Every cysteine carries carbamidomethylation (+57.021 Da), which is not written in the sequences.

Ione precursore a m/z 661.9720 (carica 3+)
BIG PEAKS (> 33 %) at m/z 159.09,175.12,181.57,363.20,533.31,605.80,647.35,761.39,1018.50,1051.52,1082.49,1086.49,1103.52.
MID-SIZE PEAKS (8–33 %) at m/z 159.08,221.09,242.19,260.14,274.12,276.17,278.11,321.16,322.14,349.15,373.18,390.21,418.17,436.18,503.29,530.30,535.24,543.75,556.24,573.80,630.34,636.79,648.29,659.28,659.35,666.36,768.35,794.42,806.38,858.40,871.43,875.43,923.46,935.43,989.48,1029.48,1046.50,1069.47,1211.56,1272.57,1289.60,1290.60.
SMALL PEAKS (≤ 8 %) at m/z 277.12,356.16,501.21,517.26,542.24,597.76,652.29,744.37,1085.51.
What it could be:
1. SAYGGASTWGGNNNNK(+42.01)STR (0.99)
Elemental formula: C81H122N28O31 | Monoisotopic mass: 1982.8831 Da | Intensity explained: 51% | Protein: Transcription elongation factor SPT5 (SPT5, P27692) | Residues: 1009-1027 | Protein's organism: Saccharomyces cerevisiae
Fragment annotation: b2 159.08, imm(W) 159.09, y1 175.12, internal-YG 221.09, y2 276.17, internal-YGG 278.11, b3 322.14, internal-AYGG 349.15, y3 363.20, b5-H2O 418.17, b5 436.18, y4 533.31, y10-NH3(2+) 543.75, y11-NH3(2+) 636.79, y5 647.35, y6-NH3 744.37, y6 761.39, y7-NH3 858.40, y7 875.43, y8 989.48, y9-NH3 1029.48, y9 1046.50, y10-H2O 1085.51, y10-NH3 1086.49, y10 1103.52, y11-NH3 1272.57, y11 1289.60, y11+i 1290.60
Looks chimeric with: ICQEQYLTNR, 2+, precursor 662.82. Ions: b2 274.12, y3 390.21, y4 503.29, b5 659.28, y5 666.36, y6 794.42, y7 923.46, b7 935.43, y8 1051.52

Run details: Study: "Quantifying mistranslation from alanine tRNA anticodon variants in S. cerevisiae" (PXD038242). Derived from Saccharomyces cerevisiae. Recorded for this sample: material: cells; medium: medium lacking leucine and uracil. Peptides were generated by digestion with trypsin. Measured on Orbitrap Eclipse (HCD).